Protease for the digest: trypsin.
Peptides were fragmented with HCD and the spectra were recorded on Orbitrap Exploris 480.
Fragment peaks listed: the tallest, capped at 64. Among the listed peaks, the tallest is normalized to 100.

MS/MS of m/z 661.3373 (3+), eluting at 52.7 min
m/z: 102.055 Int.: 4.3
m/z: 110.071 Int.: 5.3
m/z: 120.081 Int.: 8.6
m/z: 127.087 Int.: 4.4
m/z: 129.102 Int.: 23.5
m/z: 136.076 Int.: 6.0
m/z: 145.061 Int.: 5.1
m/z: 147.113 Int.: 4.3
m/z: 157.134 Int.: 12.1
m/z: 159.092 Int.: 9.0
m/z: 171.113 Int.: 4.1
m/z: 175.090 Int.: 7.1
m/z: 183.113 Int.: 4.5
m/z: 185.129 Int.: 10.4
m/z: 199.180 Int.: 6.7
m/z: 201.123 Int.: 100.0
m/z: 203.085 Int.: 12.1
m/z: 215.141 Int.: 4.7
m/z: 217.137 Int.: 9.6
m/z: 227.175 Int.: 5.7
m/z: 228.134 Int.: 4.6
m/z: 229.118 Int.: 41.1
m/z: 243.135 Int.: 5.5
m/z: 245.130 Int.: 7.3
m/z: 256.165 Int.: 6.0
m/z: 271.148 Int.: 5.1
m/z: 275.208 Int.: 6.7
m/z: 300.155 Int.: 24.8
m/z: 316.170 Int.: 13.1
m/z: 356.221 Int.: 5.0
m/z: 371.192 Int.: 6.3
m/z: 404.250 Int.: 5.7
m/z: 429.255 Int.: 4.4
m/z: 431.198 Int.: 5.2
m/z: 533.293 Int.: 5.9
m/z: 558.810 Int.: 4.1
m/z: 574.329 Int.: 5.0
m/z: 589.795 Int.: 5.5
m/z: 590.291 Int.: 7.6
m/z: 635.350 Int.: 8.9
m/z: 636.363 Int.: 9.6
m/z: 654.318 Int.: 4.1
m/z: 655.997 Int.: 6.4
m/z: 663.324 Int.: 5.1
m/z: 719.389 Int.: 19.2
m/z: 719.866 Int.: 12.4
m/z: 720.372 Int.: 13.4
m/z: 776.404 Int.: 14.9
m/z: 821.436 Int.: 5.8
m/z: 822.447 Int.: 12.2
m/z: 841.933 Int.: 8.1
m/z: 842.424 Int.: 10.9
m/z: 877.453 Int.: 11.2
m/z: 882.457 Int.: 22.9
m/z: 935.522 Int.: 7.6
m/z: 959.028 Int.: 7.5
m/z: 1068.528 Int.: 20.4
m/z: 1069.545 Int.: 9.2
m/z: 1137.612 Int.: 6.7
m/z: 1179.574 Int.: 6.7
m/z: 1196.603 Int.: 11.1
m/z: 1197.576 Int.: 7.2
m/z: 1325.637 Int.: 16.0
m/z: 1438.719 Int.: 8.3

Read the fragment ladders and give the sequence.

Neutral mass 1980.990 Da (precursor m/z 661.3373, 3+).

y series, C-terminal residue first, counted from water plus a proton (19.018):
y1 147.113: +128.095 = K
y2 275.208: +128.095 = K
y3 404.250: +129.042 = E
y4 533.293: +129.043 = E
y? 719.389: +186.096 = a gap that fits W, or S + V (order open)
y? 882.457: +163.068 = Y
y? 1068.528: +186.071 = W
y? 1196.603: +128.075 = Q
y? 1325.637: +129.034 = E
y? 1438.719: +113.082 = L/I
From: last y ion; to: whole peptide (MH+); difference: 543.28 = a gap of unknown composition

The b-ion series, read from the N-terminus, with a start of 1.007 (one proton):
b2 229.118: +228.111 = a gap that fits D + L/I, or E + V, or M + P (order open)
b3 300.155: +71.037 = A
b4 431.198: +131.043 = M

From b 431.198, y 1438.719 and the neutral mass: 113.09 = L/I

Reading, N- to C-terminus: [228.111]AMLLEQWY[186.096]EEKK (unresolved stretches are given as masses). Each L may be isoleucine.

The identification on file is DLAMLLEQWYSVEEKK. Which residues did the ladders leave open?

228.111 Da is DL, whose residues add up to 228.111.
186.096 Da is SV, whose residues add up to 186.100.
Its calculated mass is 1980.987 Da, and the precursor gives 1980.990.

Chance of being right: 99%
Peak assignments: y1 = 147.11, y2 = 275.21, y3 = 404.25, y4 = 533.29, y6 = 719.39, y7 = 882.46, y8 = 1068.53, y9 = 1196.60, y10 = 1325.64, y10++ = 663.32, y11 = 1438.72, y11++ = 719.87, y12++ = 776.40, y13++ = 841.93, y14++ = 877.45, b2 = 229.12, b3 = 300.16, b4 = 431.20, y1-H2O = 129.10, y9-NH3 = 1179.57, y9-H2O++ = 589.80, y9-NH3++ = 590.29, y10-H2O++ = 654.32, a2 = 201.12, int(LA-CO) = 157.13, int(AM-CO) = 175.09, int(LA) = 185.13, int(LL-CO) = 199.18, int(AM) = 203.09, int(LE-CO) = 215.14, int(ML-CO) = 217.14, int(LL) = 227.18, int(LE) = 243.14, int(ML) = 245.13, int(LAM) = 316.17, int(LLE) = 356.22, int(LEQ) = 371.19, int(LAML) = 429.26, imm. E = 102.06, imm. Y = 136.08, imm. W = 159.09, y11++ isotope = 720.37